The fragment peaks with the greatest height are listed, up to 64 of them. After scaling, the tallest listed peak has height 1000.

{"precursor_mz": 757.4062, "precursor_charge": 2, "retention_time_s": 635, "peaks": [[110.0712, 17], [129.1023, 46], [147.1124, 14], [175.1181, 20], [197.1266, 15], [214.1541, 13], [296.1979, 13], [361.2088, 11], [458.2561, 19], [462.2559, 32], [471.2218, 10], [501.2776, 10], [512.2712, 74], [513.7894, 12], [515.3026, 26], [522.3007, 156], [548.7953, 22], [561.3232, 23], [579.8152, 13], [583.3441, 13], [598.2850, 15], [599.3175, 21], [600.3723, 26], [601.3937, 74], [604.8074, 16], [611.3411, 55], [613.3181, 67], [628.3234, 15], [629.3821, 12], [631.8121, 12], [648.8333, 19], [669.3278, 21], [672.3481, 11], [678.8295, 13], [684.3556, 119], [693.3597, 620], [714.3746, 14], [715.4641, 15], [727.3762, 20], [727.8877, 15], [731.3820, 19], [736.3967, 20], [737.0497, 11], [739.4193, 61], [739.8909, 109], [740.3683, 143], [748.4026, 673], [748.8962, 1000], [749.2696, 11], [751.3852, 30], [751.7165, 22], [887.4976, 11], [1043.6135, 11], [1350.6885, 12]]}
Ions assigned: 147.1124 [y1]; 887.4976 [y8]; 1043.6135 [y9]; 522.3007 [y9^2]; 579.8152 [y10^2]; 471.2218 [b4]; 548.7953 [b9^2]; 613.3181 [b10^2]; 648.8333 [b11^2]; 684.3556 [b12^2]; 129.1023 [y1-18]; 513.7894 [y9-17^2]; 628.3234 [y11-17^2]; 604.8074 [b10-17^2]; 1350.6885 [b12-17]; 214.1541 [a2]; 748.4026 [prec-18^2]; 748.8962 [prec-17^2]
Proposed peptides:
  QINDRLAREEAAK, probability 99%
Mods: none
Chemical formula: C62H108N22O22
Calculated mass: 1512.8009 Da
Intensity explained: 58%
Cleavages seen: 7 of 12
Protein match: Extracellular solute-binding protein family 5 (Amuc_1853, B2UN56)
Location: 46-58
Neutral mass: 1512.798 Da
Stretches of unproven order: Q1-N3, L6-E9

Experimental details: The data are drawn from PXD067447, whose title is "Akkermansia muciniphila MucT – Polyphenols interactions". The analysed material came from Akkermansia muciniphila ATCC BAA-835. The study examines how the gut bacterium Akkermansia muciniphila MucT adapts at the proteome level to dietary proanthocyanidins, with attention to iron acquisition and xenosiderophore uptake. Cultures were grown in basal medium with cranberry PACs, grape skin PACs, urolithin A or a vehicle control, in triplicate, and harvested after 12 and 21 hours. Sample details: strain: MucT (ATCC BAA-835); material: cells; medium: basal medium; treatment: vehicle control; time: 21 h. The proteins were cleaved with trypsin. Precursors were fragmented using HCD; instrument: Orbitrap Exploris 480.